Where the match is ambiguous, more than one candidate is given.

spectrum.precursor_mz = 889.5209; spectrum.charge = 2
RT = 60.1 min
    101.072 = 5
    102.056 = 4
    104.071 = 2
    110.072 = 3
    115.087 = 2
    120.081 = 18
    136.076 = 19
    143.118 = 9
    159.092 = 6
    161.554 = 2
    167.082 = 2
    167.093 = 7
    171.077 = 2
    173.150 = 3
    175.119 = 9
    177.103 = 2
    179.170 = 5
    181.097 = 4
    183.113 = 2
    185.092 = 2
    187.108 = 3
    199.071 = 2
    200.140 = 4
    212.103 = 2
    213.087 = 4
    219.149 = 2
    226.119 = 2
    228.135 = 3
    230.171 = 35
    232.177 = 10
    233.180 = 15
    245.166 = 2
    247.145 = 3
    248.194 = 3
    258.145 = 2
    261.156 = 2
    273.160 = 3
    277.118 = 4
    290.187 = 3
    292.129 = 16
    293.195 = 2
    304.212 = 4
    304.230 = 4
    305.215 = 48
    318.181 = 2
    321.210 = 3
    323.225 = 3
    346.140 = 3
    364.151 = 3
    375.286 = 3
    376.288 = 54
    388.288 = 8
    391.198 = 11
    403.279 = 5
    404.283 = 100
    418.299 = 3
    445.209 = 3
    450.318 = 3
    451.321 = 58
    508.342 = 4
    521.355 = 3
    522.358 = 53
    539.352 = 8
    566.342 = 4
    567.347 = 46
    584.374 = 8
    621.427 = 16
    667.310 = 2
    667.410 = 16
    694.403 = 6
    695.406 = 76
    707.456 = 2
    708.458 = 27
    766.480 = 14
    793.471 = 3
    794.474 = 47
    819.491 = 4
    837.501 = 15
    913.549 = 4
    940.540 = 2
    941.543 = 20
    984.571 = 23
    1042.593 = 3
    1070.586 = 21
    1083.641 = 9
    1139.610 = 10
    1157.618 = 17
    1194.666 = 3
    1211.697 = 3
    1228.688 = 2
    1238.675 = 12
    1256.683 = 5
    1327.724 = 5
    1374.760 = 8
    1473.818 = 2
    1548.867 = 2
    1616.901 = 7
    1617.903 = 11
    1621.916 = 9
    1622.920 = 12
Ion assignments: 101.072 Imm-Q, 102.056 Imm-E, 120.081 Imm-F, 136.076 Imm-Y, 187.108 internal SV, 200.140 internal QV-CO, 219.149 internal VF-CO, 228.135 internal QV, 247.145 internal VF, 258.145 internal SVA, 277.118 internal FE, 292.129 internal YQ, 305.215 whole tag, 346.140 internal FES-H2O, 364.151 internal FES, 376.288 a1, 391.198 internal YQV, 404.283 b1, 451.321 y1, 522.358 y2, 539.352 a2, 567.347 b2, 621.427 y3, 667.410 a3, 695.406 b3, 708.458 y4, 766.480 a4, 794.474 b4, 819.491 y5-H2O, 837.501 y5, 913.549 a5, 941.543 b5, 984.571 y6, 1042.593 a6, 1070.586 b6, 1083.641 y7, 1139.610 b7-H2O, 1157.618 b7, 1194.666 y8-NH3, 1211.697 y8, 1228.688 a8, 1238.675 b8-H2O, 1256.683 b8, 1327.724 b9, 1374.760 y9
Ranking:
* (tmtpro)-VYQVFESVAK(tmtpro): 99%
Calculated mass: 1777.0271 Da
Error: +0.1 ppm
Bonds covered: 9 of 9
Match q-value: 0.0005
Taxon: Homo sapiens
Measured neutral mass: 1777.027 Da
Stretches of unproven order: none

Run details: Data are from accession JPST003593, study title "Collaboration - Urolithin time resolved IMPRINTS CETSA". The sample derives from Homo sapiens. The sample: strain: HEK293; material: cells; fraction: 18. Peptides were produced with trypsin as the protease. Instrument used: Q Exactive. Fragmentation used: HCD.